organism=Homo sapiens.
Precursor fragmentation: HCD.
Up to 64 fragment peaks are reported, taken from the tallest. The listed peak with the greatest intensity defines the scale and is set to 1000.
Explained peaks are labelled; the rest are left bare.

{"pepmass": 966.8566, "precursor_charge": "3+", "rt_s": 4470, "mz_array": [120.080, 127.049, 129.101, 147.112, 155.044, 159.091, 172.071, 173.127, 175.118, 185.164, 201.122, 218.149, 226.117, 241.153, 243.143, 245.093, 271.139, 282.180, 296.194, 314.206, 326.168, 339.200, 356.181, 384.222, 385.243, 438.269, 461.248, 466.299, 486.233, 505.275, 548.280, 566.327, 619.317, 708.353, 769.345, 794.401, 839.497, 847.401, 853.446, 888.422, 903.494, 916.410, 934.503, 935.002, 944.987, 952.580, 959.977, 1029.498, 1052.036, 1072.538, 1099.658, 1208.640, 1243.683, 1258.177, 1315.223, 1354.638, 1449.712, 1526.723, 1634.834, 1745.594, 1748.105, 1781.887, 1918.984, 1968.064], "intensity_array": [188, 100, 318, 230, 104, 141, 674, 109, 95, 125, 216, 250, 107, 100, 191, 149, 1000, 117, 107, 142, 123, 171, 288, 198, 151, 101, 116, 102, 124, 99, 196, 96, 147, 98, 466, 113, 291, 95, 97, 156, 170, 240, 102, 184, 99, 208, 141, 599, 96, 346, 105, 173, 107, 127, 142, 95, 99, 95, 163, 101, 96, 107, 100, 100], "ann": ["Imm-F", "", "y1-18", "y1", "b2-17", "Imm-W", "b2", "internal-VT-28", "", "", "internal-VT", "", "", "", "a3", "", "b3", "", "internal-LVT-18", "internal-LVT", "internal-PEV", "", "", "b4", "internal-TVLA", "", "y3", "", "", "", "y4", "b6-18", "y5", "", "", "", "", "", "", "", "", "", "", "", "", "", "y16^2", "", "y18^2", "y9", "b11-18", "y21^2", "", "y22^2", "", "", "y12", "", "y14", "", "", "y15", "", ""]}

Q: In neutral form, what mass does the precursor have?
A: The neutral mass is 2897.548 Da, from (m/z − 1.00728) × 3.

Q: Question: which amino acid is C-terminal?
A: Lysine, K.

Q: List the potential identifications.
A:
- GNVLVTVLAIHFGKEFTPEVQASWQK | 0.99

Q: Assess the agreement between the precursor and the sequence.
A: m/z (calc) = 966.8553; error = +1.4 ppm.

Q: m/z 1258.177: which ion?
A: m/z: 1258.177 | Ion: y22^2 | Description: the last 22 residues (VTVLAIHFGKEFTPEVQASWQK), charge 2+